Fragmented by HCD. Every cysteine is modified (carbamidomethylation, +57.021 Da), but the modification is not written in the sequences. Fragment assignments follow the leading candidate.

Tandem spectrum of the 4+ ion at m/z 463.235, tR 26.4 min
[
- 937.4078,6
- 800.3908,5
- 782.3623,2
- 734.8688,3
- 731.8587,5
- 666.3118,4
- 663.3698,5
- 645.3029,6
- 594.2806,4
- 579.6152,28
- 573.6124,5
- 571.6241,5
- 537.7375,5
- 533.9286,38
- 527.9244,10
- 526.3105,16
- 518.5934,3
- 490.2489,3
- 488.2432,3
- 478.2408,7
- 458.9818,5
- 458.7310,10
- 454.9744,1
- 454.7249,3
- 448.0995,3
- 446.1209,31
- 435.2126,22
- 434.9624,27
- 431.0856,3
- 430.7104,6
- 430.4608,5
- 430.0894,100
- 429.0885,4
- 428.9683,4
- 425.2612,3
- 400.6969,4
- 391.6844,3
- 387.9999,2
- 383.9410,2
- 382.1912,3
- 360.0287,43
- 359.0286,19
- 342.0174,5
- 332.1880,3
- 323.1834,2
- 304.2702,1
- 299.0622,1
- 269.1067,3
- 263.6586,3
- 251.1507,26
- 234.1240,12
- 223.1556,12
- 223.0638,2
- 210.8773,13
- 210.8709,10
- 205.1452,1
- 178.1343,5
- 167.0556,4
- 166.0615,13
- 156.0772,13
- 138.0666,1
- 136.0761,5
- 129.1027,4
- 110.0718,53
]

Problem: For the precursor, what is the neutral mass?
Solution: Multiplying (m/z − 1.00728) by 4 gives a neutral mass of 1848.911 Da.

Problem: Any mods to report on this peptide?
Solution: Negative.

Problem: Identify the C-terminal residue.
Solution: H, that is, histidine.

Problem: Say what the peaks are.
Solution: 156.08 y(1) +H; 425.26 y(3) +RL; 526.31 y(4) +T; 263.66 y(4)(2+); 663.37 y(5) +H; 332.19 y(5)(2+); 478.24 y(7)(2+) +YE; 734.87 y(11)(2+); 490.25 y(11)(3+); 800.39 y(12)(2+) +M; 533.93 y(12)(3+); 400.70 y(12)(4+); 579.62 y(13)(3+) +H; 434.96 y(13)(4+); 251.15 b(2) +LH; 382.19 b(3) +M; 594.28 b(9)(2+); 527.92 b(12)(3+) +HTR; 138.07 y(1)-18; 323.18 y(5)-18(2+); 223.16 a(2); 458.73 parent-18(4+); 458.98 parent-17(4+); 110.07 H immonium; 136.08 Y immonium; 435.21 y(13)(4+) M+1

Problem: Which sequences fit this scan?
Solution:
#1 LHMLREDYEHTRLH (very strong)